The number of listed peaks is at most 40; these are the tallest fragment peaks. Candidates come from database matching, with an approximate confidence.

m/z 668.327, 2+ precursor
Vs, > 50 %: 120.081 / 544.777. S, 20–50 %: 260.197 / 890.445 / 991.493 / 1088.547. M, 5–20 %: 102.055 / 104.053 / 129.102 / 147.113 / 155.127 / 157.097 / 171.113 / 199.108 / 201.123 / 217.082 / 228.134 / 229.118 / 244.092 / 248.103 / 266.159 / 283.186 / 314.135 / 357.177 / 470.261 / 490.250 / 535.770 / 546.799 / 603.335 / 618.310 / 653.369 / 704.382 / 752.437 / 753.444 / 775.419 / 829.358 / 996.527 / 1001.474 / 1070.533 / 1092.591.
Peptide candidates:
#1 (+43.01)-GFPTDATLDDIK (99%)
Chemical formula: C58H90N14O22 | Species: Homo sapiens
Fragment assignments: 120.081: immonium F, 129.102: y1-H2O, 147.113: y1, 171.113: int(PT-CO), 199.108: int(PT), 201.123: int(LD-CO), 217.082: int(TD), 229.118: int(LD), 248.103: b2, 260.197: y2, 314.135: int(PTD), 490.250: y4, 535.770: y10-H2O++, 544.777: y10++, 603.335: y5, 618.310: y11++, 704.382: y6, 775.419: y7, 890.445: y8, 991.493: y9, 1070.533: y10-H2O, 1088.547: y10

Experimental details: This one is from Homo sapiens. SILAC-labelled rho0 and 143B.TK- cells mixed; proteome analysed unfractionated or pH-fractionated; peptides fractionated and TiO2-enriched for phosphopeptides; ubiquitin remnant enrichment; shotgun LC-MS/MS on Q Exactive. Conditions of this sample: material: cells; strain: 143B.TK- and its rho0 derivative (mixed); method: SILAC labelling, Q Exactive; silac mix: rho0 cells versus parental 143B.TK- cells. Peptides were generated by digestion with trypsin. Fragmentation by HCD.